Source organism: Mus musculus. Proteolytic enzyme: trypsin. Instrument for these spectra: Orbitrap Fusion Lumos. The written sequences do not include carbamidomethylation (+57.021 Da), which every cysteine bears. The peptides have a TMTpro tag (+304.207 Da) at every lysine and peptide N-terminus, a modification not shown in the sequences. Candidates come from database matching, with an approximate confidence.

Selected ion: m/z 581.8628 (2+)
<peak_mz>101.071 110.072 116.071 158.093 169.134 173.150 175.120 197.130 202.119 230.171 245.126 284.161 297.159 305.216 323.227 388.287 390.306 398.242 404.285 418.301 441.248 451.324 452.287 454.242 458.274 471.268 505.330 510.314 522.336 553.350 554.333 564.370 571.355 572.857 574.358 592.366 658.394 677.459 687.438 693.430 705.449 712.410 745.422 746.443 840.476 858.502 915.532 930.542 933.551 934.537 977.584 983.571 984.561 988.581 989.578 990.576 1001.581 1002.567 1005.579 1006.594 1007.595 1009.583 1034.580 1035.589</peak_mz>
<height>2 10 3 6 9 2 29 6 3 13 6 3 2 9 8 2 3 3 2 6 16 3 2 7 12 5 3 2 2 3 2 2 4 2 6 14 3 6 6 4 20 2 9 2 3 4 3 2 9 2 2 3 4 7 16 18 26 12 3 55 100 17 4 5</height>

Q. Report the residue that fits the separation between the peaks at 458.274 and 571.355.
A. The step is 113.081; leucine or isoleucine (L/I) has residue mass 113.084 and matches it.

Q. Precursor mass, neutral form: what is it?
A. A neutral mass of 1161.711 Da follows from (m/z − 1.00728) × 2.

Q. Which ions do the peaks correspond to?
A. y1-NH3 (158.093); y1 (175.120); y2-NH3 (245.126); int(PVS) (284.161); whole tag (305.216); a1 (390.306); b1 (418.301); y4-NH3 (441.248); y4 (458.274); b2 (505.330); y5-H2O (553.350); y5-NH3 (554.333); a3 (564.370); y5 (571.355); precursor-H2O^2+ (572.857); b3-H2O (574.358); b3 (592.366); y6 (658.394); a4 (677.459); b4-H2O (687.438); b4 (705.449); y7 (745.422)

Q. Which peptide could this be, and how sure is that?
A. LSSLPVSR, probability 0.99
Another precursor seems to contribute: FQIPAQR/2 at m/z 582.35, with y4 (471.268); b3 (693.430); y6 (712.410); b6 (989.578)